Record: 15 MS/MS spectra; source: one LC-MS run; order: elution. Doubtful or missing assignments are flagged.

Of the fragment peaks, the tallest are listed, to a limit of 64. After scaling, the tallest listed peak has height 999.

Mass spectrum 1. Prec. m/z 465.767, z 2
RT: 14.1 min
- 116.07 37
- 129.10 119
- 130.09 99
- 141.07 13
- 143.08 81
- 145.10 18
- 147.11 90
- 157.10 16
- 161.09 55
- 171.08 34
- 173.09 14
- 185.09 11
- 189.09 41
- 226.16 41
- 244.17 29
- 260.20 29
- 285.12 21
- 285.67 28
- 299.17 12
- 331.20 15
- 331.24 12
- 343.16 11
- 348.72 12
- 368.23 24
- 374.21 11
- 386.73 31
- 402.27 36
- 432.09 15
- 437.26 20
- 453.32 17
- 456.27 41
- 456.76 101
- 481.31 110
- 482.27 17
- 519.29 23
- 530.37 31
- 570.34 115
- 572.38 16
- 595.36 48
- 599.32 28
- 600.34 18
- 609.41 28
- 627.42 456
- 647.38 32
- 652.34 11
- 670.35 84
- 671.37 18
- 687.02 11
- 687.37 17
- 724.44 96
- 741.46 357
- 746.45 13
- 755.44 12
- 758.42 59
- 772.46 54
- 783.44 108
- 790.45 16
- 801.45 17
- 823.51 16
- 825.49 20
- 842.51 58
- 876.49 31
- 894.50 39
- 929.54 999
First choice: GTAEKLSPK
Match confidence: fairly high, 90%
Ion assignments: 147.11 y1 +K, 244.17 y2 +P, 331.20 y3 +S, 572.38 y5 +KL, 772.46 y7 +AE, 386.73 y7^2+, 437.26 y8^2+ +T, 600.34 b6, 687.37 b7 +S, 129.10 y1-18, 130.09 y1-17, 226.16 y2-18, 141.07 b2-18, 456.76 prec-18^2+
Apparently also in the isolation window: STNPKAALK, 2+, precursor 465.28. Ions: 189.09 b2, 260.20 y2, 331.24 y3, 402.27 y4, 530.37 y5, 599.32 b6, 627.42 y6, 670.35 b7, 741.46 y7, 783.44 b8, 842.51 y8

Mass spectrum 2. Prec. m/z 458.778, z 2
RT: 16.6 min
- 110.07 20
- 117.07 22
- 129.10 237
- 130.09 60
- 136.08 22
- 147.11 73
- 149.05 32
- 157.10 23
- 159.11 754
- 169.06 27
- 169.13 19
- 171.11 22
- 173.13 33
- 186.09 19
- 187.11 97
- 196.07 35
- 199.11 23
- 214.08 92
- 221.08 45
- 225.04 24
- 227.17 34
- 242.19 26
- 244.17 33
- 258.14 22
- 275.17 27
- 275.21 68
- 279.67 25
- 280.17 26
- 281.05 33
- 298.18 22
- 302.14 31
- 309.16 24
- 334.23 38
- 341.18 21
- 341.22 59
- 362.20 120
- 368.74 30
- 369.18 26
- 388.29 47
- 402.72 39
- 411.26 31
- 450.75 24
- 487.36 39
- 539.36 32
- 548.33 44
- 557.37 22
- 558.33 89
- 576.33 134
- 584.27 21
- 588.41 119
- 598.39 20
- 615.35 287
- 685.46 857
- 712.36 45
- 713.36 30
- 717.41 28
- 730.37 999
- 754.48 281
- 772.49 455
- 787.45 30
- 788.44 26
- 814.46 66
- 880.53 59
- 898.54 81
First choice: GSSPTVLKK
Match confidence: high, 99%
Ion assignments: 147.11 y1 +K, 275.21 y2 +K, 388.29 y3 +L, 487.36 y4 +V, 588.41 y5 +T, 685.46 y6 +P, 772.49 y7 +S, 129.10 y1-18, 130.09 y1-17, 334.23 y6-18^2+, 754.48 y7-18, 214.08 b3-18, 117.07 a2, 280.17 internal PTV-18, 298.18 internal PTV, 411.26 internal PTVL, 539.36 internal PTVLK
Apparently also in the isolation window: SVDGPVSQK, 2+, precursor 458.74. Ions: 187.11 b2, 275.17 y2, 302.14 b3, 362.20 y3, 558.33 y5, 615.35 y6, 730.37 y7

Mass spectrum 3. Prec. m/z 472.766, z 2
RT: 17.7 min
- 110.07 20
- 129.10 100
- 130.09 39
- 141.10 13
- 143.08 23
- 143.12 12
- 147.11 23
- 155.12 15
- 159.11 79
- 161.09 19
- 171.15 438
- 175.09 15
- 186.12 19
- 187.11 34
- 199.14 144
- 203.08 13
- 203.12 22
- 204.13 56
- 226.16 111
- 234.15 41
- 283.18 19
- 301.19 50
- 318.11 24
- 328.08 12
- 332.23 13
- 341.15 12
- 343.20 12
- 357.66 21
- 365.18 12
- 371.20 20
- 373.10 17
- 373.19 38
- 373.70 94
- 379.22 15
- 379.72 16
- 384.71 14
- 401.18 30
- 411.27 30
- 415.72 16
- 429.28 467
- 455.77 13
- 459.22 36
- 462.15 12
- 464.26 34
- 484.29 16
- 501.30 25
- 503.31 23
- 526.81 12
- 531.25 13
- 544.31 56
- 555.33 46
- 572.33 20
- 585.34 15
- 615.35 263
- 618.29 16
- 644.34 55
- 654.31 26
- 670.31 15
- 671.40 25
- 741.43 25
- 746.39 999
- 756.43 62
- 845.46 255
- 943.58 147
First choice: VVMADPKGK
Match confidence: high, 99%
Ion assignments: 147.11 y1 +K, 204.13 y2 +G, 332.23 y3 +K, 429.28 y4 +P, 544.31 y5 +D, 615.35 y6 +A, 746.39 y7 +M, 373.70 y7^2+, 845.46 y8 +V, 199.14 b2 +VV, 371.20 b7^2+, 129.10 y1-18, 130.09 y1-17, 186.12 y2-18, 187.11 y2-17, 411.27 y4-18, 365.18 y7-17^2+, 171.15 a2, 175.09 internal MA-28, 203.08 internal MA, 226.16 internal PK, 283.18 internal PKG, 318.11 internal MAD

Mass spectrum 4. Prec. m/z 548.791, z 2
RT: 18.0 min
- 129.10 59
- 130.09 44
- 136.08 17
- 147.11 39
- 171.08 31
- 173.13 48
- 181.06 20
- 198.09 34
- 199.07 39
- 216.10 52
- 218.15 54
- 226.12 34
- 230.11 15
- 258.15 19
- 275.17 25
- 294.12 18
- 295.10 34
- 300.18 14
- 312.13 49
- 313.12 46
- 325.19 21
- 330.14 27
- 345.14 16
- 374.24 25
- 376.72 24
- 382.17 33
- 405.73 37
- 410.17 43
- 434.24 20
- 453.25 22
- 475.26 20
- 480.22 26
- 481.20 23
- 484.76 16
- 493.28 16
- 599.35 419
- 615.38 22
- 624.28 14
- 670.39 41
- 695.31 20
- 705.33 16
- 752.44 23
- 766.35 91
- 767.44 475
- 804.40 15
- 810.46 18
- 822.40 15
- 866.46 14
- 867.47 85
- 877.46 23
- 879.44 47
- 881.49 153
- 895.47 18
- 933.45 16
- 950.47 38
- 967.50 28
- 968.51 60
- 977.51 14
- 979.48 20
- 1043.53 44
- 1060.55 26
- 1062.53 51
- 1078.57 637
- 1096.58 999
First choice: TQDHAAAAIAK
Match confidence: fairly high, 90%
Ion assignments: 147.11 y1 +K, 218.15 y2 +A, 615.38 y7, 752.44 y8 +H, 376.72 y8^2+, 867.47 y9 +D, 434.24 y9^2+, 230.11 b2 +TQ, 345.14 b3 +D, 624.28 b6 +HAA, 695.31 b7 +A, 766.35 b8 +A, 879.44 b9 +I, 950.47 b10 +A, 129.10 y1-18, 130.09 y1-17, 1096.58 prec
Apparently also in the isolation window: QSNPAPQVQK, 2+, precursor 548.79. Ions: 216.10 b2, 275.17 y2, 330.14 b3, 374.24 y3, 599.35 y5, 670.39 y6, 767.44 y7, 881.49 y8

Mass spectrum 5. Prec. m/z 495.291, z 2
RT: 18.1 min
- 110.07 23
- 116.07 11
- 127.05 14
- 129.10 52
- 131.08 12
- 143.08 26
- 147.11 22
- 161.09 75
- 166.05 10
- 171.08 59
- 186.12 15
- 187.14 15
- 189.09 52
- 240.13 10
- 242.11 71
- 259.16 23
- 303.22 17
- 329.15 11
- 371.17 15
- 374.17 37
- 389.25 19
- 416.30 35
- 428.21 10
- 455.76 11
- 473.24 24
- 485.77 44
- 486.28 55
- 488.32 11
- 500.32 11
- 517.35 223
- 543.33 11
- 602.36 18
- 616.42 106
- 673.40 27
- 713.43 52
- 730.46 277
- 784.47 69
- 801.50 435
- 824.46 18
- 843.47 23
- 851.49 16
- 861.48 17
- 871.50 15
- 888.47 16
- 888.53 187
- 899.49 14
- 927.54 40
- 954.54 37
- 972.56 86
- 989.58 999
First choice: TSANVTIRK
Match confidence: high, 99%
Ion assignments: 147.11 y1 +K, 303.22 y2 +R, 416.30 y3 +I, 517.35 y4 +T, 616.42 y5 +V, 730.46 y6 +N, 801.50 y7 +A, 888.53 y8 +S, 189.09 b2 +TS, 374.17 b4 +AN, 473.24 b5 +V, 843.47 b8 +TIR, 129.10 y1-18, 500.32 y4-17, 713.43 y6-17, 784.47 y7-17, 871.50 y8-17, 171.08 b2-18, 242.11 b3-18, 161.09 a2, 486.28 prec-18^2+, 989.58 prec

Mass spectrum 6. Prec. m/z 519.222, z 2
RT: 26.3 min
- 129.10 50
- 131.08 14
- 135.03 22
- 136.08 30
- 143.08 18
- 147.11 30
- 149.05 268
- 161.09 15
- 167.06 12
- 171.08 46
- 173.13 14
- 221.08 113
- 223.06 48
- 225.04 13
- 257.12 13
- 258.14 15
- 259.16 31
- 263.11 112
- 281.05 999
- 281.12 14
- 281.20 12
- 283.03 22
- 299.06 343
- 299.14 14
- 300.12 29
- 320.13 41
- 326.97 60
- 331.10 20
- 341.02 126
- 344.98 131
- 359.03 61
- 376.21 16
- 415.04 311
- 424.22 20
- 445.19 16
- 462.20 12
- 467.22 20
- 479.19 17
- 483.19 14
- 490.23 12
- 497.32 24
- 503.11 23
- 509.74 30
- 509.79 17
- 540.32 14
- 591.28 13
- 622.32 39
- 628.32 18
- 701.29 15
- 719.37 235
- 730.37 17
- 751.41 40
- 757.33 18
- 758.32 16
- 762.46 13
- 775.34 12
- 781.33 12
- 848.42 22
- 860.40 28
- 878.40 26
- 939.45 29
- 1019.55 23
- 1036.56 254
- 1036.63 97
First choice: QQPSNYGPM[Oxidation]
Match confidence: fairly high, 90%
Ion assignments: 263.11 y2 +PM[Oxidation], 320.13 y3 +G, 483.19 y4 +Y, 257.12 b2 +QQ, 775.34 b7, 701.29 b6-17, 757.33 b7-18, 758.32 b7-17, 136.08 imm(Y)

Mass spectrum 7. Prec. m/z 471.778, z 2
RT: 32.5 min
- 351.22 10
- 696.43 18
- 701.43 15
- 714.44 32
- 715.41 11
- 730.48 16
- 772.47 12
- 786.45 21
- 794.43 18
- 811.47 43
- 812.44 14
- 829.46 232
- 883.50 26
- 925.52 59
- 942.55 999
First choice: RALAGARDL
Match confidence: medium, 65%
Close rivals: RAAARIGDL, very low, 25%
More than one peptide fits the precursor and some of the fragments.
Ion assignments (first sequence): 715.41 y7, 786.45 y8 +A, 696.43 b7, 811.47 b8 +D, 794.43 b8-17, 942.55 prec

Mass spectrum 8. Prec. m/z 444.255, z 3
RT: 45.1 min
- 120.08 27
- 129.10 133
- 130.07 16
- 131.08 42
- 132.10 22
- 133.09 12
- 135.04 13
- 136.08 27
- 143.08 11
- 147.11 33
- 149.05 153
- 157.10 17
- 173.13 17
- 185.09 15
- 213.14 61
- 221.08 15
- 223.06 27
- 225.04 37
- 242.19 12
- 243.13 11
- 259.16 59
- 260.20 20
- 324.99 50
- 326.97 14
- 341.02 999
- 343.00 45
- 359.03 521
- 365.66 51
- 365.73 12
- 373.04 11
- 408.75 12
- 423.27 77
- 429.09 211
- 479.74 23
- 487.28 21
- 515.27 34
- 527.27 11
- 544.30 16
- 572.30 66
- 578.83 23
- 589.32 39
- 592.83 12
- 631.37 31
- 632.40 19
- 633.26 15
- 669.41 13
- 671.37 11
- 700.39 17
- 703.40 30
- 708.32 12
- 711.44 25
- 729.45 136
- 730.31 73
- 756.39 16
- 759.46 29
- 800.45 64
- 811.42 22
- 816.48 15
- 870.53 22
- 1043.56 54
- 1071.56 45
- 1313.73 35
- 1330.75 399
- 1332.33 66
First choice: RTWAGKEELLK
Match confidence: fairly high, 90%
Ion assignments: 147.11 y1 +K, 260.20 y2 +L, 631.37 y5 +EEL, 759.46 y6 +K, 816.48 y7 +G, 408.75 y7^2+, 515.27 b4, 572.30 b5 +G, 700.39 b6 +K, 479.74 b8^2+ +EE, 1071.56 b9 +L, 592.83 b10^2+ +L, 129.10 y1-18, 242.19 y2-18, 811.42 b7-18, 527.27 b9-18^2+, 487.28 a4, 544.30 a5, 1043.56 a9, 1330.75 prec

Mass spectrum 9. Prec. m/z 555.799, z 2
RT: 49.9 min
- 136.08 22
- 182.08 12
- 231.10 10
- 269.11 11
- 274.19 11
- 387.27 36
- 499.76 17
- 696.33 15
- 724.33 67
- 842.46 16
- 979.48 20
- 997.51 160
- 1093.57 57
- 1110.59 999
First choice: LDSHAEALRV
Match confidence: fairly high, 85%
Ion assignments: 274.19 y2 +RV, 387.27 y3 +L, 997.51 y9, 724.33 b7, 979.48 y9-18, 696.33 a7, 1110.59 prec

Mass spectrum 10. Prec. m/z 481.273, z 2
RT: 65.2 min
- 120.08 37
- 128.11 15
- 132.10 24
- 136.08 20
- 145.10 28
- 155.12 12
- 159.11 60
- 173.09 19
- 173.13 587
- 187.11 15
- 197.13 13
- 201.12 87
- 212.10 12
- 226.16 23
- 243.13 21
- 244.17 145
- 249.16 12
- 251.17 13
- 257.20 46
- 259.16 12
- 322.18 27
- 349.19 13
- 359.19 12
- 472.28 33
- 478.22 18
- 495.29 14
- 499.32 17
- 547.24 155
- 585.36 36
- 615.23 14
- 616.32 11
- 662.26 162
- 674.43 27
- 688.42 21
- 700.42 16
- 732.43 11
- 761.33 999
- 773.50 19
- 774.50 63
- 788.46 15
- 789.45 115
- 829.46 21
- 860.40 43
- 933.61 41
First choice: ATGFIIDPK
Match confidence: fairly high, 90%
Ion assignments: 244.17 y2 +PK, 359.19 y3 +D, 472.28 y4 +I, 585.36 y5 +I, 732.43 y6 +F, 789.45 y7 +G, 173.09 b2 +AT, 226.16 y2-18, 212.10 b3-18, 145.10 a2, 120.08 imm(F)

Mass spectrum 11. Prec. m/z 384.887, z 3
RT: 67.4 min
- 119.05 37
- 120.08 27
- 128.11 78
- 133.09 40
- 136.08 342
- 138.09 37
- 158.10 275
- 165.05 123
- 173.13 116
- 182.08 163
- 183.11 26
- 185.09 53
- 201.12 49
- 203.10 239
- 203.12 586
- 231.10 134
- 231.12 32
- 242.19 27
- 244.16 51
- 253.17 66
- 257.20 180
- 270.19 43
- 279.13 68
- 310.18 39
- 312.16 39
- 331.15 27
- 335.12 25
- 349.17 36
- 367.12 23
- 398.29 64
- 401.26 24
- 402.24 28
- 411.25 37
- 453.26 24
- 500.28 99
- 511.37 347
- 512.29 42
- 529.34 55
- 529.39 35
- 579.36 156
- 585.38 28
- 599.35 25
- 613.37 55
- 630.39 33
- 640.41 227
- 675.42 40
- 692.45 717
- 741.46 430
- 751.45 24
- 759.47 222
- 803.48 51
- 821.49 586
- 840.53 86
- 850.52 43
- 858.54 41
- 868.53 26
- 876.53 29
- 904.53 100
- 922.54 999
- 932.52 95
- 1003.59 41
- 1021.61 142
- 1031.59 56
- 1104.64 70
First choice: MVTEIRLKY
Match confidence: high, 99%
Ion assignments: 182.08 y1 +Y, 310.18 y2 +K, 579.36 y4 +RL, 692.45 y5 +I, 821.49 y6 +E, 411.25 y6^2+, 922.54 y7 +T, 1021.61 y8 +V, 231.12 b2 +MV, 675.42 y5-17, 803.48 y6-18, 402.24 y6-18^2+, 904.53 y7-18, 453.26 y7-17^2+, 1003.59 y8-18, 203.12 a2, 173.13 internal VT-28, 183.11 internal VT-18, 201.12 internal VT, 203.10 internal TE-28, 231.10 internal TE, 242.19 internal LK, 270.19 internal IR, 398.29 internal RLK, 500.28 internal TEIR, 511.37 internal IRLK, 136.08 imm(Y)

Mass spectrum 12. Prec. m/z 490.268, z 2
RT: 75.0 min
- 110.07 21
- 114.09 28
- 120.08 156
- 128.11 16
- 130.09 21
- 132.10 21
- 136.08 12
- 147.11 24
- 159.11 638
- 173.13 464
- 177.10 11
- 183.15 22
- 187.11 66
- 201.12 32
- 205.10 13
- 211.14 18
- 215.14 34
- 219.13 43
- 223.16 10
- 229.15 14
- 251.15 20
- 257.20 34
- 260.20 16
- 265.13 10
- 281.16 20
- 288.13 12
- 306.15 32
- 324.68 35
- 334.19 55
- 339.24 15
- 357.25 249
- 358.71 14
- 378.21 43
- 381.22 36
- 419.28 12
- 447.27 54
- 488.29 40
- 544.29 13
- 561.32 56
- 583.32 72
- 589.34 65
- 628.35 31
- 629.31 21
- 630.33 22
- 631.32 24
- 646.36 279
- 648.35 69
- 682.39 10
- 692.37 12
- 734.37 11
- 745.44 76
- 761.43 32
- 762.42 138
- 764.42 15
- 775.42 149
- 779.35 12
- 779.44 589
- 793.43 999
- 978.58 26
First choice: SVFGTMPLK
Match confidence: high, 99%
Ion assignments: 147.11 y1 +K, 260.20 y2 +L, 357.25 y3 +P, 488.29 y4 +M, 589.34 y5 +T, 646.36 y6 +G, 793.43 y7 +F, 187.11 b2 +SV, 130.09 y1-17, 339.24 y3-18, 628.35 y6-18, 775.42 y7-18, 159.11 a2, 177.10 internal FG-28, 183.15 internal PL-28, 205.10 internal FG, 211.14 internal PL, 288.13 internal FGT-18, 306.15 internal FGT, 120.08 imm(F)

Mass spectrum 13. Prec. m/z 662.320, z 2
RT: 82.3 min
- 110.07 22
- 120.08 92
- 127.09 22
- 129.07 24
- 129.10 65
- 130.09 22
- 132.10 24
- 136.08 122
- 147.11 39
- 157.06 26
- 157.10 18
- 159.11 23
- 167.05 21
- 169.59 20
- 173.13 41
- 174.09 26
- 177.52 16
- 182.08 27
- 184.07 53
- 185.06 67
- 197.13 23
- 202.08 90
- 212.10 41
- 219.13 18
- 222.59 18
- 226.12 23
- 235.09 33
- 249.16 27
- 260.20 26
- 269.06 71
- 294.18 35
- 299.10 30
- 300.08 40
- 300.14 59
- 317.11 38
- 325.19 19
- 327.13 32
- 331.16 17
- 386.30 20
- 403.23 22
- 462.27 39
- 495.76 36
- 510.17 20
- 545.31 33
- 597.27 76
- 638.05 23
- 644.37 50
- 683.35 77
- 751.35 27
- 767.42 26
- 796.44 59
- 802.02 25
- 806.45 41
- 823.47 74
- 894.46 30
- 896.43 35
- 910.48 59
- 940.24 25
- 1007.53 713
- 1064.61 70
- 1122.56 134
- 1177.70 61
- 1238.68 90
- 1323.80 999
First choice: NSDPNINQFFK
Match confidence: high, 99%
Ion assignments: 147.11 y1 +K, 294.18 y2 +F, 683.35 y5 +NQF, 796.44 y6 +I, 910.48 y7 +N, 1007.53 y8 +P, 1122.56 y9 +D, 202.08 b2 +NS, 317.11 b3 +D, 129.10 y1-18, 130.09 y1-17, 495.76 y8-17^2+, 184.07 b2-18, 185.06 b2-17, 299.10 b3-18, 300.08 b3-17, 174.09 a2, 325.19 internal PNI, 120.08 imm(F)

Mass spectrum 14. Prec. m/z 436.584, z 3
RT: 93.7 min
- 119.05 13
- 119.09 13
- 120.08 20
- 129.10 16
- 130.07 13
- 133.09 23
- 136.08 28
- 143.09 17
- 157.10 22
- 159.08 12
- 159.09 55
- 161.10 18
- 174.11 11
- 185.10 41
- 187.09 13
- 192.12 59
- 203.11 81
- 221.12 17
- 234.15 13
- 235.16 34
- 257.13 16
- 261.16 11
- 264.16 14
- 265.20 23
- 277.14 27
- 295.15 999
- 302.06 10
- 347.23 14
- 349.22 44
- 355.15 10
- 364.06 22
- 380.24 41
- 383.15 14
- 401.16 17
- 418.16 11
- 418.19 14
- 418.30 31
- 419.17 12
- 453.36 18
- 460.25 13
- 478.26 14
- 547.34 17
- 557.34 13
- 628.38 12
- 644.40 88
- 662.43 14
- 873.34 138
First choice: KTFTWPSILSK
Match confidence: fairly high, 90%
Ion assignments: 234.15 y2 +SK, 347.23 y3 +L, 547.34 y5 +SI, 644.40 y6 +P, 478.26 b4, 129.10 y1-18, 460.25 b4-18, 120.08 imm(F), 159.09 imm(W)

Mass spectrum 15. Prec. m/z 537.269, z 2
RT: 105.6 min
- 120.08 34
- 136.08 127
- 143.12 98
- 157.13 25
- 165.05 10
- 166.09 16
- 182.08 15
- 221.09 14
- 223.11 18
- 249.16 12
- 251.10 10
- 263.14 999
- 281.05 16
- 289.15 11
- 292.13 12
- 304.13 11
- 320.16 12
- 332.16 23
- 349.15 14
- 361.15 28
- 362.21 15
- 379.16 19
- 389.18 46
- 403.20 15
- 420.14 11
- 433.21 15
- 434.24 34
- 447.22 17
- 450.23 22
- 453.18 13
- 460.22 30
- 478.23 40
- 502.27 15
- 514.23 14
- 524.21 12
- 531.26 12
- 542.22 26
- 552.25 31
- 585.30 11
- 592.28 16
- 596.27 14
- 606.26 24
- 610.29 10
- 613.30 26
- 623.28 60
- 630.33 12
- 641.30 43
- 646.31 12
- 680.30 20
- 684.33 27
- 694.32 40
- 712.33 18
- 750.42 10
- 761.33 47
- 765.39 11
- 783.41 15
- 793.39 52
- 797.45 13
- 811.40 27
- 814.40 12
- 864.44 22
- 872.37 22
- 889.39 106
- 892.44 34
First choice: GIYGASYVPF
Match confidence: fairly high, 85%
Ion assignments: 166.09 y1 +F, 263.14 y2 +P, 362.21 y3 +V, 712.33 b7, 811.40 b8 +V, 531.26 b6-18, 694.32 b7-18, 793.39 b8-18, 143.12 a2, 684.33 a7, 783.41 a8, 221.09 internal YG, 223.11 internal SY-28, 251.10 internal SY, 292.13 internal YGA, 379.16 internal YGAS, 447.22 internal SYVP, 120.08 imm(F), 136.08 imm(Y)

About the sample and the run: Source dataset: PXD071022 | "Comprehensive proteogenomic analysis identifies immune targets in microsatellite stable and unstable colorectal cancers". Taxon: Homo sapiens. Experimental condition: material: primary tumor tissue (colon); clinical group: colorectal adenocarcinoma; extract: HLA class I peptides (W6/32 immunoprecipitation). Undigested sample; no protease applied. What were the spectra measured on? Orbitrap Ascend.